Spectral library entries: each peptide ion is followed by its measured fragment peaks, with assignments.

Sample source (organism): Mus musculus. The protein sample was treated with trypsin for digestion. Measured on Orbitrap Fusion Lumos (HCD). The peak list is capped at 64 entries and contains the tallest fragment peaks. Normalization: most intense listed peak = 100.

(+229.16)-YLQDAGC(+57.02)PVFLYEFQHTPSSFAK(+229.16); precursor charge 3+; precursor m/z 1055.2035
mz[120.0806] = 27 [Imm-F], mz[136.0755] = 6 [Imm-Y], mz[169.1333] = 15 [PV-CO internal], mz[175.1185] = 6, mz[178.1993] = 24
mz[178.2061] = 17, mz[197.1282] = 10 [PV internal], mz[221.1031] = 5 [HT-H2O internal], mz[230.1698] = 38 [cleaved tag], mz[233.1644] = 22 [FL-CO internal]
mz[239.1134] = 9 [HT internal], mz[240.0976] = 10, mz[261.1595] = 10 [FL internal], mz[344.1964] = 8 [PVF internal], mz[365.2379] = 5 [a1]
mz[376.2755] = 27 [y1], mz[393.2331] = 15 [b1], mz[410.7234] = 7, mz[439.2332] = 7, mz[447.3124] = 12 [y2]
mz[464.2461] = 15, mz[506.3172] = 9 [b2], mz[519.2491] = 8, mz[543.3003] = 5 [y8-H2O²⁺], mz[594.3814] = 9 [y3]
mz[599.3707] = 5, mz[617.3100] = 8, mz[634.3739] = 8 [b3], mz[681.4118] = 8 [y4], mz[698.4396] = 6
mz[749.4022] = 35 [b4], mz[768.4441] = 10 [y5], mz[802.4492] = 19, mz[812.4818] = 5, mz[820.4392] = 15 [b5]
mz[864.4933] = 6, mz[865.4971] = 100 [y6], mz[877.4603] = 23 [b6], mz[917.5051] = 6, mz[922.5165] = 9
mz[925.5681] = 5, mz[946.4826] = 15, mz[966.5439] = 23 [y7], mz[968.0316] = 7, mz[1009.4969] = 22 [a7]
mz[1032.0626] = 9, mz[1036.4893] = 6, mz[1037.4911] = 99 [b7], mz[1047.5409] = 6, mz[1085.5934] = 9 [y8-H2O]
mz[1088.1005] = 5, mz[1089.0995] = 10, mz[1103.6017] = 13 [y8], mz[1138.6371] = 8, mz[1160.6272] = 7
mz[1205.6185] = 10 [a9], mz[1233.6123] = 40 [b9], mz[1290.6730] = 7, mz[1300.6930] = 6, mz[1378.7324] = 6 [y10]
mz[1380.6791] = 19 [b10], mz[1476.7480] = 9 [b11-NH3], mz[1493.7631] = 14 [b11], mz[1785.8680] = 7 [b13]
Reliability: 99%

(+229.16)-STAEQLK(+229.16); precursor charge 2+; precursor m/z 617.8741
mz[132.1203] = 8, mz[133.1173] = 6, mz[154.1072] = 4, mz[171.1208] = 8, mz[172.1178] = 8
mz[173.0919] = 8 [TA internal], mz[174.1247] = 4, mz[174.1309] = 5, mz[175.1279] = 8, mz[178.1997] = 12
mz[178.2062] = 6, mz[228.1544] = 9, mz[230.1701] = 79 [cleaved tag], mz[246.1650] = 39, mz[289.2073] = 6 [a1]
mz[299.1918] = 6, mz[301.2074] = 7, mz[302.1348] = 9 [TAE internal], mz[317.2023] = 10 [b1], mz[329.1457] = 4 [AEQ internal]
mz[376.2758] = 100 [y1], mz[384.2444] = 5, mz[400.2397] = 9 [b2-H2O], mz[418.2501] = 8 [b2], mz[430.1936] = 8 [TAEQ internal]
mz[489.2871] = 6 [b3], mz[489.3600] = 77 [y2], mz[599.4086] = 7 [y3-H2O], mz[599.5869] = 4, mz[599.8370] = 7
mz[600.3183] = 4 [b4-H2O], mz[600.3922] = 24 [y3-NH3], mz[608.8690] = 15 [p-H2O²⁺], mz[659.3717] = 4, mz[728.4507] = 14 [y4-H2O]
mz[746.3933] = 6 [b5], mz[746.4608] = 65 [y4], mz[800.4703] = 4 [y5-NH3], mz[817.4976] = 71 [y5], mz[831.4738] = 5 [a6]
mz[859.4707] = 5 [b6], mz[877.4817] = 5, mz[900.5352] = 6 [y6-H2O], mz[901.5197] = 4 [y6-NH3], mz[918.5449] = 90 [y6]
mz[987.5659] = 7, mz[989.5818] = 35, mz[1043.5991] = 7, mz[1045.6146] = 5, mz[1046.6051] = 12
mz[1059.5994] = 4, mz[1060.6189] = 72, mz[1061.6180] = 90, mz[1063.6288] = 96, mz[1076.6151] = 6
mz[1077.6140] = 7, mz[1079.6222] = 8, mz[1080.6213] = 8, mz[1102.6295] = 6, mz[1103.6235] = 6
mz[1104.6364] = 19, mz[1106.6423] = 21, mz[1120.6329] = 8, mz[1122.6385] = 8
Reliability: 90%

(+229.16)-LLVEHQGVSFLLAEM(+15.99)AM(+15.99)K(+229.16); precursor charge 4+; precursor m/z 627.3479
mz[120.0807] = 31 [Imm-F], mz[178.2005] = 18, mz[201.0868] = 7 [AE internal], mz[230.1600] = 12, mz[230.1699] = 40 [cleaved tag]
mz[248.1807] = 11, mz[251.1501] = 8, mz[259.0746] = 12, mz[265.6786] = 7 [y3-CH4SO²⁺], mz[297.6775] = 8 [y3²⁺]
mz[330.1116] = 7 [AEM(+15.99)-H2O internal], mz[339.1965] = 7, mz[343.2542] = 15 [b1], mz[348.1224] = 7 [AEM(+15.99) internal], mz[376.2757] = 85 [y1]
mz[411.2578] = 18 [b5²⁺], mz[419.7711] = 18, mz[456.3384] = 20 [b2], mz[459.3128] = 53 [y2-CH4SO], mz[473.2472] = 8
mz[475.2872] = 54 [b6²⁺], mz[503.7979] = 75 [b7²⁺], mz[523.3110] = 38 [y2], mz[530.3500] = 72 [y3-CH4SO], mz[539.3348] = 36
mz[553.3323] = 70 [b8²⁺], mz[555.4066] = 22 [b3], mz[559.3295] = 8, mz[579.3317] = 8, mz[587.8429] = 96 [b9-H2O²⁺]
mz[594.3484] = 48 [y3], mz[596.8481] = 58 [b9²⁺], mz[601.3063] = 22, mz[601.8077] = 25, mz[613.3868] = 22
mz[620.3149] = 8, mz[647.3796] = 19, mz[655.3290] = 10, mz[656.3848] = 28, mz[656.8860] = 33
mz[657.8483] = 7 [y9²⁺], mz[658.3501] = 10 [y9²⁺+i], mz[661.3768] = 98 [b10-H2O²⁺], mz[661.8782] = 100 [b10-H2O²⁺+i], mz[670.3827] = 33 [b10²⁺]
mz[670.8838] = 37 [b10²⁺+i], mz[677.3849] = 21 [y4-CH4SO], mz[684.4491] = 76 [b4], mz[712.9267] = 13, mz[713.4285] = 18
mz[726.9240] = 56 [b11²⁺], mz[727.4255] = 77 [b11²⁺+i], mz[741.3822] = 8 [y4], mz[742.3613] = 8, mz[742.4300] = 10
mz[780.3455] = 14, mz[783.4654] = 9 [b12²⁺], mz[783.9674] = 18, mz[793.5132] = 12 [a5], mz[806.4268] = 9 [y5-CH4SO]
mz[813.4665] = 16, mz[821.5078] = 37 [b5], mz[877.4646] = 13 [y6-CH4SO], mz[1201.6031] = 8
Reliability: 99%

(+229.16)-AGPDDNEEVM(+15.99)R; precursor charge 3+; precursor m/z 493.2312
mz[148.0107] = 13, mz[155.6952] = 10, mz[168.6754] = 10, mz[170.3744] = 10, mz[170.4265] = 9
mz[175.1187] = 30 [y1], mz[178.1995] = 100, mz[178.2061] = 59, mz[190.3818] = 10, mz[229.3693] = 11
mz[229.4897] = 12, mz[230.1705] = 15 [cleaved tag], mz[258.1558] = 16 [y2-CH4SO], mz[263.4735] = 10, mz[272.1953] = 11
mz[273.2134] = 12 [a1], mz[300.5326] = 12, mz[301.2074] = 19 [b1], mz[307.7310] = 11, mz[322.1548] = 15 [y2]
mz[357.2242] = 43 [y3-CH4SO], mz[358.2287] = 96 [b2], mz[376.2748] = 14, mz[387.8160] = 13, mz[421.2222] = 23 [y3]
mz[431.6205] = 14, mz[464.6386] = 12, mz[468.2590] = 15, mz[486.2677] = 19 [y4-CH4SO], mz[487.2694] = 20
mz[500.7649] = 13, mz[570.3077] = 51 [b4], mz[639.6459] = 14, mz[685.3367] = 40 [b5], mz[800.3782] = 16
mz[946.5063] = 14, mz[1237.0586] = 13, mz[1310.1351] = 16
Reliability: 99%

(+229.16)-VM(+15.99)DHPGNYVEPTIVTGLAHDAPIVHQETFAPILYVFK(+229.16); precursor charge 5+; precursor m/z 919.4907
mz[136.0756] = 13 [Imm-Y], mz[178.1986] = 27, mz[178.2052] = 43, mz[183.1490] = 18 [PI-CO internal], mz[211.1440] = 18 [PI internal]
mz[230.1699] = 20 [cleaved tag], mz[269.1243] = 16 [PGN internal], mz[301.2438] = 10 [a1], mz[324.2277] = 9 [PIL internal], mz[350.6860] = 10
mz[364.6841] = 9 [b4²⁺], mz[376.2757] = 41 [y1], mz[404.1930] = 9, mz[432.1877] = 10 [PGNY internal], mz[466.7439] = 9
mz[498.7423] = 28 [b7²⁺], mz[523.3442] = 100 [y2], mz[527.3029] = 25 [b3-CH4SO], mz[534.2767] = 11, mz[548.2751] = 16
mz[566.2764] = 19, mz[580.2739] = 34 [b8²⁺], mz[583.8122] = 8, mz[591.3010] = 20 [b3], mz[615.8107] = 11
mz[622.4126] = 62 [y3], mz[629.8083] = 26 [b9²⁺], mz[636.3667] = 11, mz[653.8186] = 7, mz[660.2983] = 8 [PGNYVE internal]
mz[662.3305] = 23, mz[664.3617] = 36 [b4-CH4SO], mz[694.3297] = 67 [b10²⁺], mz[728.3600] = 68 [b4], mz[784.3742] = 29 [b12-H2O²⁺]
mz[785.4758] = 83 [y4], mz[792.3997] = 9, mz[792.6537] = 9, mz[793.3800] = 23 [b12²⁺], mz[813.1613] = 12
mz[813.4102] = 17, mz[817.9157] = 8, mz[821.7444] = 10 [b21³⁺], mz[836.4241] = 12, mz[840.9164] = 9 [b13-H2O²⁺]
mz[849.9225] = 20 [b13²⁺], mz[898.5594] = 48 [y5], mz[899.4567] = 9 [b14²⁺], mz[978.4929] = 9 [b16²⁺], mz[1005.5289] = 9
mz[1011.6436] = 9 [y6], mz[1023.5242] = 8, mz[1070.5496] = 9 [b18²⁺], mz[1076.5732] = 10, mz[1108.6969] = 96 [y7]
mz[1179.7333] = 23 [y8], mz[1232.1146] = 9 [b21²⁺], mz[1258.6066] = 8 [b9], mz[1286.7078] = 9, mz[1323.6561] = 11 [b10-CH4SO]
mz[1326.7991] = 11 [y9], mz[1385.7773] = 8, mz[1386.7122] = 11 [b24²⁺], mz[1387.6506] = 18 [b10]
Reliability: 99%